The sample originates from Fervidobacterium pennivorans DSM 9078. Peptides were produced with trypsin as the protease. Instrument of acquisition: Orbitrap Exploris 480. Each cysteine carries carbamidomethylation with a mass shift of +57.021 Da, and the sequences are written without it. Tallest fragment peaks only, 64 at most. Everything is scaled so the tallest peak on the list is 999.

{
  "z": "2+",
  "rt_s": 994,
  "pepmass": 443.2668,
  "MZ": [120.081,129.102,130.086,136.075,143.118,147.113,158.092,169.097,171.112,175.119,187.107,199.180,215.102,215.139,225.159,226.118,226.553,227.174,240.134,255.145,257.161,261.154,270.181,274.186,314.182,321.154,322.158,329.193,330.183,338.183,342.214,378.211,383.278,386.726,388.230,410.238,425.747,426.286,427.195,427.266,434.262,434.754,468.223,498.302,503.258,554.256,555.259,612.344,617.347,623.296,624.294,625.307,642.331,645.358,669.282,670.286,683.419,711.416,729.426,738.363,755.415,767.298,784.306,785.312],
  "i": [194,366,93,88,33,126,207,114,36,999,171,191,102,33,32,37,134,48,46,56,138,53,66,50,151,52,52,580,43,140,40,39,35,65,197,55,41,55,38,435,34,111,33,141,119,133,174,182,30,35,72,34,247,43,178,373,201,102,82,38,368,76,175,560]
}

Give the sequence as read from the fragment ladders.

At charge 2+, a precursor m/z of 443.2668 gives a neutral mass of 884.519 Da.

Series: y; read from: C-terminus; start: water plus a proton (19.018):
y1 175.119: +156.101 = R
y2 274.186: +99.067 = V
y3 388.230: +114.044 = N
y4 503.258: +115.028 = D
Between the last y ion and the whole peptide (MH+): 382.27 = an open gap

b series, N-terminal residue first, counted from a proton (1.007):
b2 227.174: +226.167 = a gap consistent with L/I + L/I
b3 383.278: +156.104 = R
b4 498.302: +115.024 = D
b5 612.344: +114.042 = N
b6 711.416: +99.072 = V
Difference between MH+ less water and the last b ion: 156.10 = R

Partial sequence: (226.167 Da)RDNVR.

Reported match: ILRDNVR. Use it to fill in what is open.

IL weighs 226.168, for the gap of 226.167.
Calculated mass 884.519 Da; observed 884.519 Da.

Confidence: 99%
Peak identities:
158.092 y1-NH3
175.119 y1
199.180 a2
227.174 b2
257.161 y2-NH3
274.186 y2
330.183 y5(2+)
378.211 y6-NH3(2+)
383.278 b3
386.726 y6(2+)
388.230 y3
434.262 parent-H2O(2+)
434.754 parent-NH3(2+)
498.302 b4
503.258 y4
612.344 b5
642.331 y5-NH3
683.419 a6
711.416 b6
755.415 y6-NH3